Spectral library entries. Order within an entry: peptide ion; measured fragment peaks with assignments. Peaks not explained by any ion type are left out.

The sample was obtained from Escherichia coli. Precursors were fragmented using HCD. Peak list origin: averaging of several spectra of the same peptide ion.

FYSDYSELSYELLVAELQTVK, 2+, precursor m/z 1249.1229
#1 mz:788.454 int:1.00 y7
#2 mz:1492.836 int:0.87 y13
#3 mz:229.155 int:0.81 y2-NH3
#4 mz:887.526 int:0.53 y8
#5 mz:283.143 int:0.50 a2
#6 mz:1000.618 int:0.50 y9
#7 mz:1242.732 int:0.49 y11
#8 mz:1406.804 int:0.44 y12 M+1
#9 mz:717.424 int:0.44 y6
#10 mz:1605.926 int:0.43 y14
#11 mz:1405.779 int:0.43 y12
#12 mz:311.139 int:0.40 b2
#13 mz:1821.969 int:0.39 y16
#14 mz:588.368 int:0.30 y5
#15 mz:789.448 int:0.28 y7 M+1
#16 mz:1113.697 int:0.27 y10
#17 mz:347.231 int:0.25 y3
How sure: 99%

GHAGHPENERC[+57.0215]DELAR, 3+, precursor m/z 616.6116
#1 mz:195.087 int:1.00 b2
#2 mz:827.372 int:0.47 y14++
#3 mz:694.814 int:0.40 y11++
#4 mz:791.854 int:0.30 y13++
#5 mz:175.119 int:0.29 y1
#6 mz:167.093 int:0.28 a2
#7 mz:488.283 int:0.20 y4
#8 mz:248.114 int:0.15 b3-H2O
#9 mz:763.341 int:0.13 y6
#10 mz:460.207 int:0.13 b5
#11 mz:432.210 int:0.09 a5
#12 mz:359.240 int:0.08 y3
#13 mz:323.147 int:0.08 b4
#14 mz:209.103 int:0.06 int(HA)
#15 mz:581.765 int:0.06 y9++
#16 mz:686.300 int:0.05 b7
#17 mz:1371.595 int:0.05 y11-NH3
#18 mz:818.861 int:0.05 y14-NH3++
#19 mz:158.092 int:0.04 y1-NH3
#20 mz:238.130 int:0.04 a3
How sure: 99%